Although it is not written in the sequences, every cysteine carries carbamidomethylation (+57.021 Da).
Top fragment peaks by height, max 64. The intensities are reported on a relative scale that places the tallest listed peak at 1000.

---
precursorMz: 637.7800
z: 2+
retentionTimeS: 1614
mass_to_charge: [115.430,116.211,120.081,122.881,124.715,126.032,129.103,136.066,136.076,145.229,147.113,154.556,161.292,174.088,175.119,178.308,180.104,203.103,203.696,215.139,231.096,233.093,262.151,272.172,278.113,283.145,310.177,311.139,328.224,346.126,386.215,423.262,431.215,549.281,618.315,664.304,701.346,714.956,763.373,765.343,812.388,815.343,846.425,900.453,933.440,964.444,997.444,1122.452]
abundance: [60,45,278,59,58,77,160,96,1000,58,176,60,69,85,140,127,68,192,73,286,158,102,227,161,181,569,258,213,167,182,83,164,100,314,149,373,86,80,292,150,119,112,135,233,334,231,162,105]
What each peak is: 175.119 y1 | 272.172 y2 | 386.215 y3 | 549.281 y4 | 664.304 y5 | 763.373 y6 | 997.444 y8 | 278.113 b2 | 933.440 y8-CH4SO | 136.076 immonium Y
Peptide candidates:
1. YNSM(+15.99)VDYNPR - secure
Modified residues: oxidation on M4
Chemical formula: C54H79N15O19S
Cleavages seen: 7 of 9
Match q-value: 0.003
Neutral mass: 1273.545 Da
Specificity: one end was not made by the enzyme
Order not fixed by the main ion series: Y1-N2, S3-M4

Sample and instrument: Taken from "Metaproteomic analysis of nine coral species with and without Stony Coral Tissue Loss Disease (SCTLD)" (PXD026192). Sample conditions: organism: Colpophyllia natans; material: coral nubbin (tissue with skeleton). Proteins were digested with trypsin. Data were collected on Orbitrap Fusion Lumos.